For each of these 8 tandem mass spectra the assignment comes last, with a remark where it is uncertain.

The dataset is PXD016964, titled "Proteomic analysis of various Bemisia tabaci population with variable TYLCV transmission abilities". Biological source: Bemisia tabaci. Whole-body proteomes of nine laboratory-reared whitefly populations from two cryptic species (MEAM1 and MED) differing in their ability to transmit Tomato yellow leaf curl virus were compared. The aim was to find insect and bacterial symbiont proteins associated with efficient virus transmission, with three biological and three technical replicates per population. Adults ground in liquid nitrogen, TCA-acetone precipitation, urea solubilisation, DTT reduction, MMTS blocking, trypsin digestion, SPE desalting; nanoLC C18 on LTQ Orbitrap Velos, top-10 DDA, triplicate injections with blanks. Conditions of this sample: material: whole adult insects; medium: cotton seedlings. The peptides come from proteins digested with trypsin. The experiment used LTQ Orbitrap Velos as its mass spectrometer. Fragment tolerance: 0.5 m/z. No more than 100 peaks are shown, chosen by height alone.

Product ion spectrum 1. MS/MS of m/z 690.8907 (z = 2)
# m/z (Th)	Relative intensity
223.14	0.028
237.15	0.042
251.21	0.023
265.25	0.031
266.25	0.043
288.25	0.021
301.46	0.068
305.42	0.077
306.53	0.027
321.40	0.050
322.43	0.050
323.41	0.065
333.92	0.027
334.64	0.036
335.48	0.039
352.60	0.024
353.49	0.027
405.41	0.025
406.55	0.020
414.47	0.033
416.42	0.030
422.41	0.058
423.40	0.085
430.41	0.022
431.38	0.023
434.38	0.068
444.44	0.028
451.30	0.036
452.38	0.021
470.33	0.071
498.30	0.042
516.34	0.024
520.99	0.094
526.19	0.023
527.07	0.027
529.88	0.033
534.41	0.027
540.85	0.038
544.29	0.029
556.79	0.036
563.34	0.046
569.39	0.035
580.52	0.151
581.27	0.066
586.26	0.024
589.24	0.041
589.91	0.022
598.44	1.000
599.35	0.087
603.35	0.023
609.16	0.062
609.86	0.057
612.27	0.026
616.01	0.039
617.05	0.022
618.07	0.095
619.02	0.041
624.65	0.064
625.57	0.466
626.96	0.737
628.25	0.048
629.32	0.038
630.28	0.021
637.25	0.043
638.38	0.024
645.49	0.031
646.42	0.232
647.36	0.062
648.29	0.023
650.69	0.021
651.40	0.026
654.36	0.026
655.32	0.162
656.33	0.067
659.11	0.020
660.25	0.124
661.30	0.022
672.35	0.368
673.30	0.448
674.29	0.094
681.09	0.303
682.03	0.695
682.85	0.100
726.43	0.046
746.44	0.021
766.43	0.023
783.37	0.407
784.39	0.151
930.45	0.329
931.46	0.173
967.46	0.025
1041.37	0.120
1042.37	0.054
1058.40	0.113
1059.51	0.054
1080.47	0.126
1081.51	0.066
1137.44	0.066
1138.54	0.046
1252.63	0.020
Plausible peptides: {"KGHQFGKPSIGPK": 0.99}
Molecular formula: C63H101N19O16; Calculated mass: 1379.7674 Da; Backbone bonds with an ion: 8 of 12; Organism: Bemisia tabaci
Fragment matches:
451.30 b4
520.99 y10-H2O++
618.07 b12++ or y12-H2O++
626.96 y12++
637.25 b6-H2O
655.32 b6
656.33 b6 isotope
682.03 precursor-H2O++
726.43 y7
783.37 y8
784.39 y8 isotope
930.45 y9
931.46 y9 isotope
967.46 b9
1041.37 y10-NH3
1042.37 y10-NH3 isotope
1058.40 y10
1059.51 y10 isotope
1080.47 b10
1081.51 b10 isotope
1137.44 b11
1138.54 b11 isotope
1252.63 y12

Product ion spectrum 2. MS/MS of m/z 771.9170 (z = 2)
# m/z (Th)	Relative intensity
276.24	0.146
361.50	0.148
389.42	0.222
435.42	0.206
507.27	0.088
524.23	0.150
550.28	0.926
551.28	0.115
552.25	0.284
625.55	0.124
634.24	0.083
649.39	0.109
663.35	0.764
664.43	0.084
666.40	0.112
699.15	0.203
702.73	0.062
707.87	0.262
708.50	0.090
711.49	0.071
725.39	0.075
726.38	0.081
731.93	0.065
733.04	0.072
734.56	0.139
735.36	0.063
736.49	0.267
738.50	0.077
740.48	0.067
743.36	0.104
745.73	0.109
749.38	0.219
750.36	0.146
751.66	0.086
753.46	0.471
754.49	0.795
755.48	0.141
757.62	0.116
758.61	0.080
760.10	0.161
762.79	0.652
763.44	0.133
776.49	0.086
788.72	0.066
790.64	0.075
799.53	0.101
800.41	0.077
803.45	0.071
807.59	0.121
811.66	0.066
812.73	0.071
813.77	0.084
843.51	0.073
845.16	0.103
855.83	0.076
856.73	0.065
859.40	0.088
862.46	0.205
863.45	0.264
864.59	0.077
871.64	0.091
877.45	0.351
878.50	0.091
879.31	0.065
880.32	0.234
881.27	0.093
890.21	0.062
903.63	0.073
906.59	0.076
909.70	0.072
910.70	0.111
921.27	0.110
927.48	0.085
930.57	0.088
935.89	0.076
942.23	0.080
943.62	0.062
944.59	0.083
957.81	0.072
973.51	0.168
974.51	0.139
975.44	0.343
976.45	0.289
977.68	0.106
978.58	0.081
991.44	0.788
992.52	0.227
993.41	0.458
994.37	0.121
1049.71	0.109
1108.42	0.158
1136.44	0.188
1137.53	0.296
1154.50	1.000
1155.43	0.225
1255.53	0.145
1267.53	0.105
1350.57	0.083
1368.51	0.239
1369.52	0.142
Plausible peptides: {"GAFIYNTLIDFIR": 0.99}
Molecular formula: C74H111N17O19; Calculated mass: 1541.8242 Da; Backbone bonds with an ion: 12 of 12; Organism: Bemisia tabaci
Fragment matches:
276.24 b3
435.42 y3
524.23 a5
550.28 y4
551.28 y4 isotope
552.25 b5
663.35 y5
664.43 y5 isotope
666.40 b6
707.87 y11++
743.36 y12++
749.38 b7-H2O
762.79 precursor-H2O++
776.49 y6
859.40 y7-H2O
862.46 b8-H2O
863.45 b8-NH3
864.59 b8-NH3 isotope
877.45 y7
878.50 y7 isotope
880.32 b8
881.27 b8 isotope
973.51 y8-H2O
975.44 b9-H2O
991.44 y8
992.52 y8 isotope
993.41 b9
994.37 b9 isotope
1108.42 b10
1137.53 y9-NH3
1154.50 y9
1155.43 y9 isotope
1255.53 b11
1267.53 y10
1350.57 b12-H2O
1368.51 b12
1369.52 b12 isotope

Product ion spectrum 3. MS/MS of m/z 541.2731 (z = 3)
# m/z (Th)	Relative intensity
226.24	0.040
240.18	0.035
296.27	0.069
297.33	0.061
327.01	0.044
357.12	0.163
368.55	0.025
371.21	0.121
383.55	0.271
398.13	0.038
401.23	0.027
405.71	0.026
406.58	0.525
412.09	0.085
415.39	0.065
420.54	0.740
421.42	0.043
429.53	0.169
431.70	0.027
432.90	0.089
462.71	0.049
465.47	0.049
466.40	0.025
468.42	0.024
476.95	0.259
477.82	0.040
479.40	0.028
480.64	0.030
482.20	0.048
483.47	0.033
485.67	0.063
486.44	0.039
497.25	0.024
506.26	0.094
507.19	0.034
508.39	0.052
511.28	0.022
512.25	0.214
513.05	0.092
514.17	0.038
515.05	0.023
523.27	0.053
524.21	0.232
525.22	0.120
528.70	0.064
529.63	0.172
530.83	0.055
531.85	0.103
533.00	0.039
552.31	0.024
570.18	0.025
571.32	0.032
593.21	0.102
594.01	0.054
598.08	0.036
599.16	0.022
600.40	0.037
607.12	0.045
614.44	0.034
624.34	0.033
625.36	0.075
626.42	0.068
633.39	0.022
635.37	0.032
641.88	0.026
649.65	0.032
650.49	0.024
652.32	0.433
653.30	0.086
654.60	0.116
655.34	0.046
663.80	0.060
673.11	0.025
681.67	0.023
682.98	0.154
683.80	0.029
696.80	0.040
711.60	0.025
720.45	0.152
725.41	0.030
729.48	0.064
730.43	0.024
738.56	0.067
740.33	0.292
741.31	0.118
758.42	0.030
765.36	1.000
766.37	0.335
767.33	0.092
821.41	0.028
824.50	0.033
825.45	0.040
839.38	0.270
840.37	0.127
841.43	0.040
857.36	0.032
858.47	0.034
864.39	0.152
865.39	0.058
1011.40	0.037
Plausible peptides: {"EKPQQFVIQDLC(mmts)K": 0.99}
Molecular formula: C71H116N18O21S2; Calculated mass: 1620.8004 Da; Backbone bonds with an ion: 6 of 12; Organism: Bemisia tabaci
Fragment matches:
383.55 y6++
420.54 b7-H2O++
429.53 b7++
432.90 y7++
476.95 b8-H2O++
506.26 y8++ or y4-H2O
524.21 y4
593.21 b5-H2O
652.32 y5
653.30 y5 isotope
682.98 y11++
740.33 b6-H2O
741.31 b6-H2O isotope
758.42 b6
765.36 y6
766.37 y6 isotope
839.38 b7-H2O
840.37 b7-H2O isotope
857.36 b7
864.39 y7
865.39 y7 isotope
1011.40 y8

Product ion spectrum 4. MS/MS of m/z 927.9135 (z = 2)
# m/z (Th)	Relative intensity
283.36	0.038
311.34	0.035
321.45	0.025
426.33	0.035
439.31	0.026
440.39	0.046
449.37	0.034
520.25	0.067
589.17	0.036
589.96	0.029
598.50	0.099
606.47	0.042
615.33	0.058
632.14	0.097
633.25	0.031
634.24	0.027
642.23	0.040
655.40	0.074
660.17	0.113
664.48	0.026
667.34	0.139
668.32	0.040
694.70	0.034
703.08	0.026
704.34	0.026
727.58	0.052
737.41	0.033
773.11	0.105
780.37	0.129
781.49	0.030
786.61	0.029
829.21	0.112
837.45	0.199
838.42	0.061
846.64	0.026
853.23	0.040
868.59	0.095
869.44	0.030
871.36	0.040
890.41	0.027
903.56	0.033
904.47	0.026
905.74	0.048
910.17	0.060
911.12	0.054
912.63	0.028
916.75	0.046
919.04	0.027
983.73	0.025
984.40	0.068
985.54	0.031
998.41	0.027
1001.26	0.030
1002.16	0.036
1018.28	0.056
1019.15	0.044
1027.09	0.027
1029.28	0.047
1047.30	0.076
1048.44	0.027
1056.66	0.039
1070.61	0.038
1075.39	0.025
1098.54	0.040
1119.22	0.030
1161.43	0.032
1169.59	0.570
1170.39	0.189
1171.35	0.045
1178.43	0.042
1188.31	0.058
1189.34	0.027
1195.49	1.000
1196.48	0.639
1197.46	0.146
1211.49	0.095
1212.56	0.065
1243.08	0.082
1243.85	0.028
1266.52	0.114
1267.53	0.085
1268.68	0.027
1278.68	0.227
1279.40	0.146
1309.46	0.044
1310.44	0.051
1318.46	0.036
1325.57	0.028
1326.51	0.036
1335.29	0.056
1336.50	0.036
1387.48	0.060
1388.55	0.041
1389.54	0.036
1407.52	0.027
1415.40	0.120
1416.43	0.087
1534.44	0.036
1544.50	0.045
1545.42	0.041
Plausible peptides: {"YFEC(mmts)APNFGLFAQSSK": 0.99}
Molecular formula: C85H119N19O24S2; Calculated mass: 1853.8117 Da; Backbone bonds with an ion: 10 of 15; Organism: Bemisia tabaci
Fragment matches:
520.25 y5
589.17 b4
598.50 y11++
632.14 a5
660.17 b5
667.34 y6
668.32 y6 isotope
773.11 y14++
780.37 y7
781.49 y7 isotope
837.45 y8
838.42 y8 isotope
853.23 b7-H2O
871.36 b7
984.40 y9
985.54 y9 isotope
1001.26 b8-NH3
1018.28 b8
1019.15 b8 isotope
1047.30 a9
1075.39 b9
1098.54 y10
1195.49 y11
1196.48 y11 isotope
1266.52 y12
1267.53 y12 isotope
1318.46 b11-NH3
1415.40 y13
1416.43 y13 isotope

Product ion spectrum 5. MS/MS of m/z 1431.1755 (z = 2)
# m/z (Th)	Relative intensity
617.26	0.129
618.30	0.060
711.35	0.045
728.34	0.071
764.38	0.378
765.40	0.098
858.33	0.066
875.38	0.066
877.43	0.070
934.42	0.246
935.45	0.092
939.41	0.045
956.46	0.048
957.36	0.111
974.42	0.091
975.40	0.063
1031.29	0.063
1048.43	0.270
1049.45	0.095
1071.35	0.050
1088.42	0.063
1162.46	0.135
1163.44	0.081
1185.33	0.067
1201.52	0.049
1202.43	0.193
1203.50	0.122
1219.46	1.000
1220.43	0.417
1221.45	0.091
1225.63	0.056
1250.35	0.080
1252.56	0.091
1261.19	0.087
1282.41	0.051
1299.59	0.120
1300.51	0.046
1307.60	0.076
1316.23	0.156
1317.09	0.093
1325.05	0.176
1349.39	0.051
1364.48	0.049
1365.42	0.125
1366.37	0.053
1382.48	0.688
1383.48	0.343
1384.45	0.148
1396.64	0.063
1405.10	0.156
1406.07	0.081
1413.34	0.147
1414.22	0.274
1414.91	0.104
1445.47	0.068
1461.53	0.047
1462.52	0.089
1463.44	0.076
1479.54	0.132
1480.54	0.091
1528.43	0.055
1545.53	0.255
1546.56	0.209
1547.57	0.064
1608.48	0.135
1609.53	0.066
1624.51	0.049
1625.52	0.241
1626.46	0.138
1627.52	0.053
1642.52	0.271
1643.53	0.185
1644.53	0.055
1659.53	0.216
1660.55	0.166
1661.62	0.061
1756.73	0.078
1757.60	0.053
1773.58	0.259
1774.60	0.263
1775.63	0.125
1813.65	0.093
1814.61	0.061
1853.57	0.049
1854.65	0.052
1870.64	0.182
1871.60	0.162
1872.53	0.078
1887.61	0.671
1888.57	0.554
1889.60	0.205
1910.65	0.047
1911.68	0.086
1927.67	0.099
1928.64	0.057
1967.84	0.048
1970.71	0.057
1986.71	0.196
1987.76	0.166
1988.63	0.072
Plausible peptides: {"LVQANSDFVNNNYYGNNGIFNEVQK": 0.50, "LVQANSDFVNNNYYGNNGLFNEVQK": 0.50}
Fragment matches under the best match:
617.26 y5
618.30 y5 isotope
764.38 y6 or y13-H2O++
858.33 b8-NH3
875.38 b8
877.43 y7
934.42 y8
935.45 y8 isotope
957.36 b9-NH3
974.42 b9
975.40 b9 isotope
1031.29 y9-NH3
1048.43 y9
1049.45 y9 isotope
1071.35 b10-NH3
1088.42 b10
1162.46 y10
1163.44 y10 isotope
1185.33 b11-NH3
1202.43 b11
1203.50 b11 isotope
1219.46 y11
1220.43 y11 isotope
1325.05 y23++
1364.48 y12-H2O
1365.42 y12-NH3 or y24-H2O++
1382.48 y12
1383.48 y12 isotope
1461.53 b13-H2O
1462.52 b13-NH3
1463.44 b13-NH3 isotope
1479.54 b13
1480.54 b13 isotope
1528.43 y13-NH3
1545.53 y13
1546.56 y13 isotope
1624.51 b14-H2O
1625.52 b14-NH3
1626.46 b14-NH3 isotope
1642.52 b14
1643.53 b14 isotope
1659.53 y14
1660.55 y14 isotope
1773.58 y15
1774.60 y15 isotope
1813.65 b16
1814.61 b16 isotope
1870.64 y16-NH3
1871.60 y16-NH3 isotope
1887.61 y16
1888.57 y16 isotope
1910.65 b17-NH3
1927.67 b17
1928.64 b17 isotope
1986.71 y17
1987.76 y17 isotope

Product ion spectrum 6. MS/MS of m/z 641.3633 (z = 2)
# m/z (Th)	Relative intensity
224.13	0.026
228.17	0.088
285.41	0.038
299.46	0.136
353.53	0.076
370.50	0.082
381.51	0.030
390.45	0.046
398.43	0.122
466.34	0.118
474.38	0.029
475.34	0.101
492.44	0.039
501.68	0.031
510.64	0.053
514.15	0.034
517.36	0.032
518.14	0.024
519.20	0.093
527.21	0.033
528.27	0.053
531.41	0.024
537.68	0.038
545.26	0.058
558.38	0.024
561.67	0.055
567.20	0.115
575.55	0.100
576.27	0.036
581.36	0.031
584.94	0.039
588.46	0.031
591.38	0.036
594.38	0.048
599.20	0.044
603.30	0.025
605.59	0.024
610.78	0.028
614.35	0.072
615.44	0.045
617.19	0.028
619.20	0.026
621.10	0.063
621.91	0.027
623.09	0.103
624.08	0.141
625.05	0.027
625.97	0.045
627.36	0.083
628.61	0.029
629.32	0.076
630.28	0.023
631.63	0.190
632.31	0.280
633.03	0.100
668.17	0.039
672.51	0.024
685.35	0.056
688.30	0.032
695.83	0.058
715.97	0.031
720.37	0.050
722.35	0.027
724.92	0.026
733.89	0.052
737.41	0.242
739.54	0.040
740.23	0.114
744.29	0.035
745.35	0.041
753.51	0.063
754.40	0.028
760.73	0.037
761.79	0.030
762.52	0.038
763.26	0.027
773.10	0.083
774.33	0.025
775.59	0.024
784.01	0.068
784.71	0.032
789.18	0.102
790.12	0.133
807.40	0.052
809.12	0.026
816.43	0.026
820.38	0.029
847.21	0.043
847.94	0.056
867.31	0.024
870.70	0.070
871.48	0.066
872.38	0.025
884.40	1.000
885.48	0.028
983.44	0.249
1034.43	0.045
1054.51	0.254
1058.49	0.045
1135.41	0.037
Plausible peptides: {"INAVFVYNITK": 0.99}
Molecular formula: C61H96N14O16; Calculated mass: 1280.7129 Da; Backbone bonds with an ion: 5 of 10; Organism: Bemisia tabaci
Fragment matches:
228.17 b2
398.43 b4
475.34 y4
545.26 b5
627.36 b6-NH3
632.31 precursor-H2O++
737.41 y6
807.40 b7
884.40 y7
885.48 y7 isotope
983.44 y8
1054.51 y9

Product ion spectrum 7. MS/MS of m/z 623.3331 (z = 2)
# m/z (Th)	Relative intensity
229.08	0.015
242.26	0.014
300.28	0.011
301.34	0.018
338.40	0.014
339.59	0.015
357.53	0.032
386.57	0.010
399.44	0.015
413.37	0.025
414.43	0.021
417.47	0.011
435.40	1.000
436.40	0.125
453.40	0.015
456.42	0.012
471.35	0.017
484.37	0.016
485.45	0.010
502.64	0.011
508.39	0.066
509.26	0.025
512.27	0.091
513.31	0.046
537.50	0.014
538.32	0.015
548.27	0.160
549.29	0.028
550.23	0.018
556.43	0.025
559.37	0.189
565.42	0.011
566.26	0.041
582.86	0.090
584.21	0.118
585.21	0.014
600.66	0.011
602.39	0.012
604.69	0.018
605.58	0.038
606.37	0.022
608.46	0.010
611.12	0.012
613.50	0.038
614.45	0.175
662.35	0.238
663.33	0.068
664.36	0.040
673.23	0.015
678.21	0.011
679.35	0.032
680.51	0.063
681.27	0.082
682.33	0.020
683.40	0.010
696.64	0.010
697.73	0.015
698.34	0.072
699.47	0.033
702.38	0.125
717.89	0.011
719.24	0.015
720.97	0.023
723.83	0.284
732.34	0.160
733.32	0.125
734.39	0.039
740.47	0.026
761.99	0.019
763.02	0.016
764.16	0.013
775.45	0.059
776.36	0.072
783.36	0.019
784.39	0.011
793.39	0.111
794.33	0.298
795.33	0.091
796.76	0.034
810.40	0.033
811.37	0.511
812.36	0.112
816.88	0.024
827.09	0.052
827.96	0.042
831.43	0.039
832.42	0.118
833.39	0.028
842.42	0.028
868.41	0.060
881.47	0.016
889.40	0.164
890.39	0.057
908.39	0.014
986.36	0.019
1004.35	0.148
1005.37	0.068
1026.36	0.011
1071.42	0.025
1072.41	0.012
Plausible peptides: {"GAIDGGLNIPYR": 0.99}
Molecular formula: C55H88N16O17; Calculated mass: 1244.6513 Da; Backbone bonds with an ion: 9 of 11; Organism: Bemisia tabaci
Fragment matches:
435.40 y3
436.40 y3 isotope
548.27 y4
549.29 y4 isotope
559.37 y10++
566.26 b7-H2O
584.21 b7
585.21 b7 isotope
614.45 precursor-H2O++
662.35 y5
663.33 y5 isotope
681.27 b8-NH3
682.33 b8-NH3 isotope
698.34 b8
699.47 b8 isotope
775.45 y6
793.39 b9-H2O
794.33 b9-NH3
795.33 b9-NH3 isotope
811.37 b9
812.36 b9 isotope
832.42 y7
833.39 y7 isotope
889.40 y8
1004.35 y9
1005.37 y9 isotope
1071.42 b11
1072.41 b11 isotope

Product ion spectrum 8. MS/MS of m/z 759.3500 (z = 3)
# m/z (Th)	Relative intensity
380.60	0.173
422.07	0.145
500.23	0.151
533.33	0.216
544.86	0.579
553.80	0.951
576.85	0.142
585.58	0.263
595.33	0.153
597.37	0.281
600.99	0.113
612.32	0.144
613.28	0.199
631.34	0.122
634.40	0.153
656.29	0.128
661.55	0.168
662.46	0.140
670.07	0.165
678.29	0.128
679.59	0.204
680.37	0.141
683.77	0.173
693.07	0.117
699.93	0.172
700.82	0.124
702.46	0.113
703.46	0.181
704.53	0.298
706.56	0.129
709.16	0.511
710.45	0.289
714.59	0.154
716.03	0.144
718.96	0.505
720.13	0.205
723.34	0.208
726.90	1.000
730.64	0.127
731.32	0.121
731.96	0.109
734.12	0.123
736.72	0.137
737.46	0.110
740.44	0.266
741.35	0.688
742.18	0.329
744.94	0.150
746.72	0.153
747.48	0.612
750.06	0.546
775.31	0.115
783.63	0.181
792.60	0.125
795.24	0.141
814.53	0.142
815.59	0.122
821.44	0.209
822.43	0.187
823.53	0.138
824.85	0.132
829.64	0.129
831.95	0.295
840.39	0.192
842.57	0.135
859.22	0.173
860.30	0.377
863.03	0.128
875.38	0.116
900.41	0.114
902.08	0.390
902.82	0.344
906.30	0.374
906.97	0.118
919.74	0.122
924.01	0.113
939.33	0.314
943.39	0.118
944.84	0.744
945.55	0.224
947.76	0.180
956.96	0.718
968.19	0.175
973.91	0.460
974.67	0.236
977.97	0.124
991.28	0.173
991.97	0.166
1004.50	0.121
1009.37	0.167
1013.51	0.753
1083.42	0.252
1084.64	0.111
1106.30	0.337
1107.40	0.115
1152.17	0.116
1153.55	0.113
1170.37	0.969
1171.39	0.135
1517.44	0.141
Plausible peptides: {"SYLTC(mmts)LLDKSPC(mmts)TPEGSELK": 0.99}
Molecular formula: C96H158N22O33S4; Calculated mass: 2275.0244 Da; Backbone bonds with an ion: 12 of 19
Fragment matches:
553.80 y10++
585.58 b10++
597.37 y11++
634.40 b11++
709.16 b12++ or b6-H2O
718.96 y13++
775.31 y14++
831.95 y15++
840.39 b7
860.30 y8
906.30 y16++
944.84 b17++
956.96 y17++
991.28 y9-H2O
1009.37 y9
1013.51 y18++
1083.42 b9
1106.30 y10
1107.40 y10 isotope
1170.37 b10
1171.39 b10 isotope
1517.44 b13